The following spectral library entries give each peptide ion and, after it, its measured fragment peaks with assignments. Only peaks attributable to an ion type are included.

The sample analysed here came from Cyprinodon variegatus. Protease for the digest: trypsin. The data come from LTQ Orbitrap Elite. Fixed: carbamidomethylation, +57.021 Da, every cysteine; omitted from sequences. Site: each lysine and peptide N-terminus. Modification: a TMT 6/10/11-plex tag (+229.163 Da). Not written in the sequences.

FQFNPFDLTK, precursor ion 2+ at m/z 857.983
120.081 5 immonium F
230.170 100 intact tag
349.244 11 a1
360.155 16 int(PFD)
376.276 18 y1
377.238 28 b1
477.301 6 a2
477.325 6 y2
505.297 45 b2
590.407 17 y3
624.372 9 a3
652.367 15 b3
705.427 5 y4
766.407 20 b4
949.552 20 y6
1063.583 8 y7
1125.551 13 b7
How sure: 99%

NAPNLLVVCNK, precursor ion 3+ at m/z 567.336
133.044 7 immonium C(cam)
230.170 54 intact tag
344.214 13 b1
376.276 22 y1
387.256 5 a2
415.251 36 b2
490.319 22 y2
598.353 10 a4
626.345 100 b4
650.349 42 y3
711.435 34 a5
739.430 69 b5
749.419 29 y4
848.488 9 y5
852.507 13 b6
1050.643 6 b8
How sure: 99%

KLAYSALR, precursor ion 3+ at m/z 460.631
112.087 6 immonium R-NH3
136.076 25 immonium Y
158.092 15 y1-NH3
175.119 72 y1
230.170 66 intact tag
271.176 13 y2-NH3
294.218 21 b1 2+
350.760 13 b2 2+
559.433 34 a1
609.336 20 y5
672.518 25 a2
680.373 23 y6
771.549 56 b3
793.457 23 y7
906.618 22 a4
934.613 56 b4
993.650 37 a5
1003.633 31 b5-H2O
1021.644 100 b5
1064.687 27 a6
1092.682 23 b6
1379.879 87 p
How sure: 99%

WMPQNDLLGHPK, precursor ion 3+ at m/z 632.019
110.071 40 immonium H
167.093 10 int(GH-CO)
195.088 6 int(GH)
226.119 7 int(PQ)
230.078 3 int(ND)
230.170 37 intact tag
237.168 3 y2 2+
308.173 2 int(LGH)
376.275 15 y1
388.255 4 a1
416.249 24 b1
455.189 9 int(PQND)
473.329 100 y2
519.295 5 a2
547.290 62 b2
667.408 8 y4
744.404 4 a4
772.405 10 b4
886.439 2 b5
1001.469 29 b6
1114.549 4 b7
1284.659 2 b9
How sure: 99%

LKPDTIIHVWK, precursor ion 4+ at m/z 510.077
110.071 59 immonium H
159.091 3 immonium W
209.140 7 int(HV-CO)
213.087 2 int(PD)
230.170 25 intact tag
237.134 2 int(HV)
251.151 1 int(IH)
315.260 3 a1
343.255 5 b1
376.276 27 y1
399.745 1 y4 2+
545.326 4 y2-NH3
554.861 2 b6-H2O 2+
562.355 49 y2
661.423 20 y3
700.515 12 b2
798.478 4 y4
912.585 77 b4
985.645 16 a5
995.630 9 b5-H2O
1013.640 100 b5
1098.729 61 a6
1126.719 69 b6
1211.811 5 a7
1239.808 26 b7
How sure: 99%